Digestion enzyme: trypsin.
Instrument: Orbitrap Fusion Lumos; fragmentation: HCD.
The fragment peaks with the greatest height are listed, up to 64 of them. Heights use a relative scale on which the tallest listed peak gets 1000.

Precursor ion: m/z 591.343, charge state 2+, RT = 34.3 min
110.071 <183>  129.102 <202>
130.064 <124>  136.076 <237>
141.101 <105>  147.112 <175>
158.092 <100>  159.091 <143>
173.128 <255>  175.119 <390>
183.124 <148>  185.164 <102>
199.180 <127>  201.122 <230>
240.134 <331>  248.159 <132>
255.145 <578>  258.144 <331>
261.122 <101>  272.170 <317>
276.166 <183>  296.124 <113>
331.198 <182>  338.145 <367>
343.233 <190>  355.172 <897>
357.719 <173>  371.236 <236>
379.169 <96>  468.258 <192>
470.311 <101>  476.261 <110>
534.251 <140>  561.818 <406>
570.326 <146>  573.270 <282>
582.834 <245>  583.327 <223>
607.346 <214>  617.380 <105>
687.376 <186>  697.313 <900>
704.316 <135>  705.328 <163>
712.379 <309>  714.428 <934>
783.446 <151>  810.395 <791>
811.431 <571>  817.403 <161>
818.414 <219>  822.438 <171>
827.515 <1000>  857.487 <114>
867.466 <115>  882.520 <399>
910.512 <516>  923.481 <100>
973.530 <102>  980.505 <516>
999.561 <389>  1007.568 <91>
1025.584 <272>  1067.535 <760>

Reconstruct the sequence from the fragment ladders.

The precursor sits at m/z 591.343 with charge 2+, so the neutral mass is 1180.671 Da.

y ladder from the C-terminus, baseline water + proton = 19.018:
y1 175.119: +156.101 = R
y2 272.170: +97.051 = P
y3 371.236: +99.066 = V
y4 470.311: +99.075 = V
y5 617.380: +147.069 = F
y6 714.428: +97.048 = P
y7 827.515: +113.087 = L/I
y9 999.561: +172.046 = a mass that would fit D + G
MH+ exceeds the last y ion by 182.12, corresponding to R with the terminal +26.02

b ladder, read from the N-terminal end, beginning with a proton (1.007):
b1 183.124: +182.117 = R with the terminal +26.02
b3 355.172: +172.048 = a mass that would fit D + G
b4 468.258: +113.086 = L/I
b6 712.379: +244.121 = a mass that would fit F + P, or L/I + M
b8 910.512: +198.133 = maybe V + V
b9 1007.568: +97.056 = P
The last b ion falls 156.10 short of MH+ minus water, which corresponds to R

Together the steps give (+26.02)-R<172.048>LPFVVPR, with each open stretch written as its mass. Leu and Ile weigh the same, so both are written L.

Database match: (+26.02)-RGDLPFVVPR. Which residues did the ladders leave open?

Gap 172.048 -> GD (172.048)
Total: 1180.672 Da calculated, 1180.671 Da from the precursor.

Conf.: 90%
Annotated peaks:
m/z 175.119: y_1
m/z 272.170: y_2
m/z 371.236: y_3
m/z 470.311: y_4
m/z 617.380: y_5
m/z 714.428: y_6
m/z 357.719: y_6²⁺
m/z 827.515: y_7
m/z 999.561: y_9
m/z 183.124: b_1
m/z 355.172: b_3
m/z 468.258: b_4
m/z 712.379: b_6
m/z 910.512: b_8
m/z 1007.568: b_9
m/z 158.092: y_1-NH3
m/z 255.145: y_2-NH3
m/z 338.145: b_3-NH3
m/z 882.520: a_8
m/z 582.834: precursor-NH3²⁺